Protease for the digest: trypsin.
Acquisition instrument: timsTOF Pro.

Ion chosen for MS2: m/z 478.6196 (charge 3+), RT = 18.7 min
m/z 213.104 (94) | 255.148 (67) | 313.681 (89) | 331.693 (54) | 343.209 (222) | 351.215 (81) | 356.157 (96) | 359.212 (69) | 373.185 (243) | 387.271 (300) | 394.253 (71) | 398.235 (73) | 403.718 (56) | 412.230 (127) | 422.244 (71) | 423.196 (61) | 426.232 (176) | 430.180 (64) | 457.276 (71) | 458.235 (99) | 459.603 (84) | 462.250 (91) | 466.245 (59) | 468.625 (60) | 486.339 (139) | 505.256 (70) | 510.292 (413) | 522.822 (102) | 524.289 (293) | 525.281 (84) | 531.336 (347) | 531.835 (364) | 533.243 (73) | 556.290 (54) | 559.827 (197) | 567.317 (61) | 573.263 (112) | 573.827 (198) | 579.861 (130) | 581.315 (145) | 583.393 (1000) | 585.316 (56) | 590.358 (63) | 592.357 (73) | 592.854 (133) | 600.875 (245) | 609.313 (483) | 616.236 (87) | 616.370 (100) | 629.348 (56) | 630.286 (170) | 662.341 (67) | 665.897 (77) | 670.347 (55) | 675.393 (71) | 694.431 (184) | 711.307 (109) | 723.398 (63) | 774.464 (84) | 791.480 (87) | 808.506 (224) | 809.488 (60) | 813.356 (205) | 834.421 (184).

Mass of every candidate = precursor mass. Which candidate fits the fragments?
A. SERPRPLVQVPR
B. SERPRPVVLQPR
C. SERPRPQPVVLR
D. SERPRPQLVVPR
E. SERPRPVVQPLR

Choice C (SERPRPQPVVLR).

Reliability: 99%
What each peak is:
- y5, 583.393
- b5-NH3, 609.313
- y9 2+ isotope, 531.835
- y9 2+, 531.336
- y3, 387.271
- b9 2+, 524.289
- y10-NH3 2+, 600.875
- b3, 373.185
- y7, 808.506
- b10 2+, 573.827
- b7-NH3, 834.421
- y6-NH3, 694.431
- b7 2+, 426.232
- y4, 486.339
- y9-NH3 2+, 522.822
- b3-NH3, 356.157
- y7-NH3, 791.480
- internal-PRP, 351.215
- internal-PRPQPV, 675.393
- internal-PQPV, 422.244
- b6, 723.398
- b8-NH3 2+, 466.245